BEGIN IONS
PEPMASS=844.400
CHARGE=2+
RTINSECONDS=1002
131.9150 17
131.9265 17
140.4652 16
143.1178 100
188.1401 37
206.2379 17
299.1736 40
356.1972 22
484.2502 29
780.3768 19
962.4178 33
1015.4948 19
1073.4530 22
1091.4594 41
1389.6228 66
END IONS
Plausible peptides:
- [+57.0215]-LQGQLEQGDDTAAER [40%]
Explained peaks:
143.12,a1
299.17,b2
356.20,b3
484.25,b4
962.42,y9
1073.45,y10-H2O
1091.46,y10
1389.62,y13

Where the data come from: The sample derives from Homo sapiens. Conditions of this sample: strain: A375; material: cell lysate; genotype: empty vector; extract: anti-Flag immunoprecipitation. Peptides were generated by digestion with trypsin. The peptide ions were fragmented by HCD; the mass spectrometer was LTQ Orbitrap.